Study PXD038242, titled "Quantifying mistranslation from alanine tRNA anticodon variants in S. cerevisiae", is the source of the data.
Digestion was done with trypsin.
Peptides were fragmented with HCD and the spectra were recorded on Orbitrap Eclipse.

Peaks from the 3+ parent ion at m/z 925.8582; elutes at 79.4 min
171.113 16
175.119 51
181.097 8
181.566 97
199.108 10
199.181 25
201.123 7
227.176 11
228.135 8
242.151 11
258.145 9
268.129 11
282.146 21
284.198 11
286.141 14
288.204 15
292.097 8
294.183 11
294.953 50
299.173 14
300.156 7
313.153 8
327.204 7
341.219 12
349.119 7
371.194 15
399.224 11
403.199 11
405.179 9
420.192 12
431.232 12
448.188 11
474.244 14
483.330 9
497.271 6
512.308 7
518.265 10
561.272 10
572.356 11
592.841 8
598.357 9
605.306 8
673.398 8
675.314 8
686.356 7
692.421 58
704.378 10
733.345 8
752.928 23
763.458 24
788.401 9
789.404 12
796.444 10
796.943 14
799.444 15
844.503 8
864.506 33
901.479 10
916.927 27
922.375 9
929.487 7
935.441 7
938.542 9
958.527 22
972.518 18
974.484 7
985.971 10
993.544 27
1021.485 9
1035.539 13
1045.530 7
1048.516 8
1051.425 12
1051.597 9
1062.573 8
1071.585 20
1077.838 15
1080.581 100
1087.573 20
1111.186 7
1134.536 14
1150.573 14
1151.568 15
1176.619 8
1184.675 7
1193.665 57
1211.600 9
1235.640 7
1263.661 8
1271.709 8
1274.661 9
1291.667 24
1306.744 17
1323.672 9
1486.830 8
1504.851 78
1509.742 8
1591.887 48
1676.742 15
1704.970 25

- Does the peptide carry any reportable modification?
  Yes - oxidation on M5 and acetylation on K24.

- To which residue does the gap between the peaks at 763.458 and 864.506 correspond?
  Here the gap is 101.048, a match for threonine (T) with its residue mass of 101.048.

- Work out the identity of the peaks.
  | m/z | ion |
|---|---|
| 175.119 | y1 |
| 288.204 | y2 |
| 692.421 | y5 |
| 763.458 | y6 |
| 864.506 | y7 |
| 993.544 | y8 |
| 1080.581 | y9 |
| 1193.665 | y10 |
| 1306.744 | y11 |
| 1504.851 | y13 |
| 752.928 | y13^2 |
| 1591.887 | y14 |
| 796.444 | y14^2 |
| 1704.970 | y15 |
| 1051.597 | y20^2 |
| 227.176 | b2 |
| 518.265 | b5 |
| 788.401 | b9 |
| 901.479 | b10 |
| 972.518 | b11 |
| 1071.585 | b12 |
| 1184.675 | b13 |
| 1271.709 | b14 |
| 1062.573 | y9-18 |
| 1486.830 | y13-18 |
| 199.181 | a2 |
| 171.113 | GI internal |
| 181.097 | PT-18 internal |
| 199.108 | PT internal |
| 201.123 | IS internal |
| 228.135 | GGI internal |
| 242.151 | GIA internal |
| 258.145 | ISG internal |
| 268.129 | SPT-18 internal |
| 284.198 | IAV internal |
| 286.141 | SPT internal |
| 292.097 | SGM[Oxidation] internal |
| 299.173 | GGIA internal |
| 327.204 | VGGI internal |
| 341.219 | GIAV internal |
| 349.119 | SGM[Oxidation]G internal |
| 399.224 | LSPT internal |
| 405.179 | ISGM[Oxidation] internal |
| 512.308 | PTLIS internal |
| 796.943 | y14^2 isotope |

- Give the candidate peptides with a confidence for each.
  IISGM[Oxidation]GVGGIAVLSPTLISETAPK[Acetyl]HIR
Reliability: secure, 99%
Next best: n/a

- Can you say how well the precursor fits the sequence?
  m/z calculated: 925.8528. Resulting error: +5.9 ppm.

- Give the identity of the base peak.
  The peak at m/z 1080.581 comes from y9, that is, the last 9 residues (SETAPKHIR), charge 1+.